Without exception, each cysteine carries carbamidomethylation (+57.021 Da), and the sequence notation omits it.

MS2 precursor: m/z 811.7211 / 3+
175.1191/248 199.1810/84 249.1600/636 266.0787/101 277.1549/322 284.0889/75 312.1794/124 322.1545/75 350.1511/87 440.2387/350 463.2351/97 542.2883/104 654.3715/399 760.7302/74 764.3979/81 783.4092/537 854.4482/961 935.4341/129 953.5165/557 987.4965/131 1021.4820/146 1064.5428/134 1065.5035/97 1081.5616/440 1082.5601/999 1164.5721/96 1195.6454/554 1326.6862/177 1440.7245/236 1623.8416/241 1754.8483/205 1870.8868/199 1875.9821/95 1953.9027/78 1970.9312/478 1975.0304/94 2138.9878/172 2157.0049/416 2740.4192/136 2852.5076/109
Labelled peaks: y(1) at 175.1191; y(2) at 312.1794; y(4) at 440.2387; y(6) at 654.3715; y(7) at 783.4092; y(8) at 854.4482; y(9) at 953.5165; y(10) at 1082.5601; y(11) at 1195.6454; y(12) at 1326.6862; y(13) at 1440.7245; y(16) at 1754.8483; y(17)^2+ at 935.4341; y(18) at 1970.9312; y(19) at 2157.0049; b(2) at 277.1549; b(3) at 463.2351; y(10)-H2O at 1064.5428; y(18)-NH3 at 1953.9027; y(19)-H2O at 2138.9878; a(2) at 249.1600; int YW-CO at 322.1545; int YW at 350.1511
What it could be:
1. IYWTDGEQNMIEVAELTGAHR (99%)
PTMs: none; Calculated mass: 2432.1431 Da; Backbone bonds with an ion: 15 of 20; Protein: EGF-like domain-containing protein (NEMVEDRAFT_v1g60176, A7RXU8); Precursor neutral mass: 2432.141 Da

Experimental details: Material from Nematostella vectensis was analysed. Proteins were proteolysed with trypsin. Acquisition was done on Q Exactive. Note that fragments of known charge are reported as if singly charged.